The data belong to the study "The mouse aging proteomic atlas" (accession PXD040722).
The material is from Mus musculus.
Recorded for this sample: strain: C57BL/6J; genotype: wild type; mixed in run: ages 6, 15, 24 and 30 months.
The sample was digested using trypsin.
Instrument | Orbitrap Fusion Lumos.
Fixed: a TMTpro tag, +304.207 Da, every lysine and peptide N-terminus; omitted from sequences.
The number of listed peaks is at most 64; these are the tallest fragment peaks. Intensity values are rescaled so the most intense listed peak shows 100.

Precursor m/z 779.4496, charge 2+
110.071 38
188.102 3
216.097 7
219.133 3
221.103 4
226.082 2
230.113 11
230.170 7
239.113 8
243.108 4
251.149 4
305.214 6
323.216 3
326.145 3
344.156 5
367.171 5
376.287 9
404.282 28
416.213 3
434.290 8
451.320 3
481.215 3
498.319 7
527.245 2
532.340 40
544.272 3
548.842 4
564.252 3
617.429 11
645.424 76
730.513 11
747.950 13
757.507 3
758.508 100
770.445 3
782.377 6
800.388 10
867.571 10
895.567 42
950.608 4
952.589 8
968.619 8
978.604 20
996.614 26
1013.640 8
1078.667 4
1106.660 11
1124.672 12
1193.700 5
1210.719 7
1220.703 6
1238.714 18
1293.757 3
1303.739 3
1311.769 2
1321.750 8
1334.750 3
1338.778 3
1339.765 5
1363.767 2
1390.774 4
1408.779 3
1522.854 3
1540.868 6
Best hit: VQLLHTQNTSL (99%)
Molecular formula: C62[13C]7H117N17[15N]2O21
Matched intensity: 84%
Backbone bonds with an ion: 9 of 10
Observed mass: 1556.885 Da
Cleavage: one end was not made by the enzyme
Stretches of unproven order: S10-L11
Ion assignments:
110.071 38 imm H
188.102 3 int(NT-28)
216.097 7 int(NT)
219.133 3 y2
221.103 4 int(HT-18)
226.082 2 none
230.113 11 int(TQ)
230.170 7 none
239.113 8 int(HT)
243.108 4 int(QN)
251.149 4 int(LH)
305.214 6 cleaved tag
323.216 3 none
326.145 3 int(TQN-18)
344.156 5 int(TQN)
367.171 5 int(HTQ)
376.287 9 a1
404.282 28 b1
416.213 3 y4-18
434.290 8 none
451.320 3 none
481.215 3 int(HTQN)
498.319 7 none
527.245 2 none
532.340 40 b2
544.272 3 y5-18
548.842 4 none
564.252 3 none
617.429 11 a3
645.424 76 b3
730.513 11 a4
747.950 13 none
757.507 3 none
758.508 100 b4
770.445 3 parent-18^2+
782.377 6 y7-18
800.388 10 y7
867.571 10 a5
895.567 42 b5
950.608 4 none
952.589 8 none
968.619 8 a6
978.604 20 b6-18
996.614 26 b6
1013.640 8 none
1078.667 4 none
1106.660 11 b7-18
1124.672 12 b7
1193.700 5 none
1210.719 7 a8
1220.703 6 b8-18
1238.714 18 b8
1293.757 3 none
1303.739 3 none
1311.769 2 a9
1321.750 8 b9-18
1334.750 3 none
1338.778 3 none
1339.765 5 b9
1363.767 2 none
1390.774 4 none
1408.779 3 b10-18
1522.854 3 none
1540.868 6 none